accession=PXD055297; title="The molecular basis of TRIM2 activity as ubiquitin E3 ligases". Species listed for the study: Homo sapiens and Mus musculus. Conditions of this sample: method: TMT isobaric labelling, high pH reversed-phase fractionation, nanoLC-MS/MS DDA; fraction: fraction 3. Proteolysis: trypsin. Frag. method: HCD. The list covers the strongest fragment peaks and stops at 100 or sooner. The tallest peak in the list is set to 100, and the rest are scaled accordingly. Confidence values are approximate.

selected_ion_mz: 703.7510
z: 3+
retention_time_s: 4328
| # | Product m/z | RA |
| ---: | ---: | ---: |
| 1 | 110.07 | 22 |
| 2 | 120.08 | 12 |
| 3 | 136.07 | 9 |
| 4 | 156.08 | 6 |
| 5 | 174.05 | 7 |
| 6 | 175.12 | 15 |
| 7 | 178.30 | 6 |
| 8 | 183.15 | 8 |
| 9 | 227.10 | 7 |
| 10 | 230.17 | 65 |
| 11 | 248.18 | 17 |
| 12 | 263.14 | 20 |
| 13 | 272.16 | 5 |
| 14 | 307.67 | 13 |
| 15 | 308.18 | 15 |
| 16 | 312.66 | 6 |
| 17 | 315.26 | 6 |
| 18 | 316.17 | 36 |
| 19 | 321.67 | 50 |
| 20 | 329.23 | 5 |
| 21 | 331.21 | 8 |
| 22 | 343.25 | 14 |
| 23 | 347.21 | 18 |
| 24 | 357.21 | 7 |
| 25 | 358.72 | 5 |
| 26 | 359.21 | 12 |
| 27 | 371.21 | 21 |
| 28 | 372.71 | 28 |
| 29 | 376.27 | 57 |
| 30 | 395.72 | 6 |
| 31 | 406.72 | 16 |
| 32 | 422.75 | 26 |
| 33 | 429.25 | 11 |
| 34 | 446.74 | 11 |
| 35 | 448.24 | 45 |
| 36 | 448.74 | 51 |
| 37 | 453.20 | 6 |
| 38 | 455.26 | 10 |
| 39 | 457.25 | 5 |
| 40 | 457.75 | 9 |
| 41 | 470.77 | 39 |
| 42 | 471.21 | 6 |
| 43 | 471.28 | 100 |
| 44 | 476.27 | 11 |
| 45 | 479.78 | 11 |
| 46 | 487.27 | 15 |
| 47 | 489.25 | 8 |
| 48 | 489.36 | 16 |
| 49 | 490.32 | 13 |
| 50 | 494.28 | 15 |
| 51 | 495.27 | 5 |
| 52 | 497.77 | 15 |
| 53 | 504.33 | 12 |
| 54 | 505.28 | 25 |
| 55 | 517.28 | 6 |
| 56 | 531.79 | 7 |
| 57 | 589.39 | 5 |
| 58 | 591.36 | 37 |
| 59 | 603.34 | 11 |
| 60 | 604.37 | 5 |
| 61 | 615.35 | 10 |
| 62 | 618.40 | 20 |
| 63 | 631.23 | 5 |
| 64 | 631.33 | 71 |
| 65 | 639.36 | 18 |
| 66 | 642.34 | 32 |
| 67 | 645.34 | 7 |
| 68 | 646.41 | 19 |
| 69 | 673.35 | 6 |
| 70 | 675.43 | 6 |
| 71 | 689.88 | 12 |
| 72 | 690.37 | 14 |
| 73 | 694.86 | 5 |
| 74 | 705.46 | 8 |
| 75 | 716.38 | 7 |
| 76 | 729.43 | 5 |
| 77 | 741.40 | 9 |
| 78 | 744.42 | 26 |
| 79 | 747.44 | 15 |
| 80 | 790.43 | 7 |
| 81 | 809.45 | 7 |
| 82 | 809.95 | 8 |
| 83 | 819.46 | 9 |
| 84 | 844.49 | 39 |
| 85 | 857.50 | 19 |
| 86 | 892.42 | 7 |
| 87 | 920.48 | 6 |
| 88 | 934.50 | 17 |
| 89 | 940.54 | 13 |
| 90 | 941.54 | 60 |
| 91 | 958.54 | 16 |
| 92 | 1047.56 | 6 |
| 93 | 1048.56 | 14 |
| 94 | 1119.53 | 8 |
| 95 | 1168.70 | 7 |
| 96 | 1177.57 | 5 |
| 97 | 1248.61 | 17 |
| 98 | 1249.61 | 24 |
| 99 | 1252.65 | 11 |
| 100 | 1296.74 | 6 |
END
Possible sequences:
* [TMT6plex]-TYHILTPLPPEELK[TMT6plex], 0.99
Modified residues: a TMT 6/10/11-plex tag on the N-terminus and a TMT 6/10/11-plex tag on K14
Chemical formula: C94[13C]8H163N19[15N]2O26
Intensity explained: 46%
Bonds covered: 12 of 13
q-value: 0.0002
From protein: Polynucleotide 5'-hydroxyl-kinase NOL9 (Nol9, Q3TZX8)
Position in protein: 637-650
Organism: Mus musculus
Neutral mass: 2108.231 Da
Fragment annotation: 376.27: y1, 489.36: y2, 618.40: y3, 747.44: y4, 844.49: y5, 422.75: y5++, 941.54: y6, 471.28: y6++, 331.21: b1, 494.28: b2, 631.33: b3, 316.17: b3++, 744.42: b4, 372.71: b4++, 857.50: b5, 429.25: b5++, 958.54: b6, 479.78: b6++, 729.43: y4-H2O, 476.27: b2-H2O, 940.54: b6-H2O, 470.77: b6-H2O++, 603.34: a3, 227.10: internal PE, 453.20: internal PPEE, 110.07: imm. H, 136.07: imm. Y, 230.17: tag ion
Another precursor seems to contribute: [TMT6plex]-STSHVATFLDDLSQK[TMT6plex], 3+, precursor 703.05. Ions: 504.33: y2, 505.28: b3, 591.36: y3, 642.34: b4, 741.40: b5, 934.50: y6